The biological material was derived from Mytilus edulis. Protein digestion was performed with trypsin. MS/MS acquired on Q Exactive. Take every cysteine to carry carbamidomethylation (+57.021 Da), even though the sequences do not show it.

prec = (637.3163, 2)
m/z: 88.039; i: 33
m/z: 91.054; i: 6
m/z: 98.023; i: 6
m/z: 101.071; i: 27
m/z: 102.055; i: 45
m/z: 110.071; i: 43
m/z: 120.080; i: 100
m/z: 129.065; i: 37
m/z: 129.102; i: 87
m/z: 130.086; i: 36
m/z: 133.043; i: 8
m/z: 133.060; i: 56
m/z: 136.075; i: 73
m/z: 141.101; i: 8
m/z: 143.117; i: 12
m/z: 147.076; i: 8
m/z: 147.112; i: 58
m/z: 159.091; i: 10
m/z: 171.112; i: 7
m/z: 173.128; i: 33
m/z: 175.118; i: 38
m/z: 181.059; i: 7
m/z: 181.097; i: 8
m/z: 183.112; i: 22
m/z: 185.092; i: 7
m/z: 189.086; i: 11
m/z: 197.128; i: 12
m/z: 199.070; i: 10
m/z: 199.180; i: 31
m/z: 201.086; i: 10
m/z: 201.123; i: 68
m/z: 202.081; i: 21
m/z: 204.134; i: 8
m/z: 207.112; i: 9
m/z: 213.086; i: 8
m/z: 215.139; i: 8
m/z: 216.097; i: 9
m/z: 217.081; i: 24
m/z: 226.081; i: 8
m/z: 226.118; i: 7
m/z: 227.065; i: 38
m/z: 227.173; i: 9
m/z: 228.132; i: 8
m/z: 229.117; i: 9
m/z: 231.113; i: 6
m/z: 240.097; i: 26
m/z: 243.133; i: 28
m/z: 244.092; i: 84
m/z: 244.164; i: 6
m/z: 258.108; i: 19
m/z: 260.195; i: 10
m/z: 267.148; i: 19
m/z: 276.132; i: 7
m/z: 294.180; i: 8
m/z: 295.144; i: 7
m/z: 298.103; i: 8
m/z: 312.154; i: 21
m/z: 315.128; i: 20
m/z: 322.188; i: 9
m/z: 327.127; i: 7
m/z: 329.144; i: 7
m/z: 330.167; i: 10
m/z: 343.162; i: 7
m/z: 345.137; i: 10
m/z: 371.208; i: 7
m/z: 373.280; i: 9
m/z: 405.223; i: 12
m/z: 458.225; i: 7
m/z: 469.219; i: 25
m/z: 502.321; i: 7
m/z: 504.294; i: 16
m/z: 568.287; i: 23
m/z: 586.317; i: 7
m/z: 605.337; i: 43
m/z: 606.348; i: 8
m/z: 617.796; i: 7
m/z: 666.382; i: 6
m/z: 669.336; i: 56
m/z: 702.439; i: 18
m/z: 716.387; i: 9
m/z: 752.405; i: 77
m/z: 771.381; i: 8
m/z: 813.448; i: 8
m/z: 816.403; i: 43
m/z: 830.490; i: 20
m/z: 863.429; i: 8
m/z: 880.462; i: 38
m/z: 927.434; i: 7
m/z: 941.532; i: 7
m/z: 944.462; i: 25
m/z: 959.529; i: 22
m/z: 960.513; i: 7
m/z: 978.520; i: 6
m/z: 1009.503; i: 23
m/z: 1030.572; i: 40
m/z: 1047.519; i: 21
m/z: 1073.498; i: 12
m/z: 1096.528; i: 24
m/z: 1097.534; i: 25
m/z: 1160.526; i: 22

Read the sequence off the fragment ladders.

The 2+ precursor ion, m/z 637.3163, has neutral mass 1272.618 Da.

For the y series, read from the C-terminus and start from water plus a proton (19.018):
y1 175.118: +156.100 = R
y2 322.188: +147.070 = F
y3 469.219: +147.031 = M(+15.99)
y4 568.287: +99.068 = V
y5 669.336: +101.049 = T
y6 816.403: +147.067 = F
y7 944.462: +128.059 = Q
y8 1073.498: +129.036 = E
y9 1160.526: +87.028 = S
Taking the last y ion from MH+ leaves 113.10 = L/I

b series from the N-terminal end, starting value H+ (1.007):
b2 201.123: +200.116 = a mass that would fit L/I + S, or T + V
b3 330.167: +129.044 = E
b4 458.225: +128.058 = Q

The matched peptide is ISEQFTVM[Oxidation]FR, calculated mass 1272.617 Da. Note that the steps do not separate L from I.

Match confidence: 99%
Peaks accounted for: 175.118 is y1 | 322.188 is y2 | 469.219 is y3 | 568.287 is y4 | 669.336 is y5 | 816.403 is y6 | 944.462 is y7 | 1073.498 is y8 | 1160.526 is y9 | 201.123 is b2 | 330.167 is b3 | 458.225 is b4 | 405.223 is y3-CH4SO | 504.294 is y4-CH4SO | 605.337 is y5-CH4SO | 752.405 is y6-CH4SO | 880.462 is y7-CH4SO | 927.434 is y7-NH3 | 1009.503 is y8-CH4SO | 183.112 is b2-H2O | 312.154 is b3-H2O | 173.128 is a2 | 327.127 is int(SEQ-H2O) | 345.137 is int(SEQ) | 101.071 is Imm-Q | 102.055 is Imm-E | 120.080 is Imm-F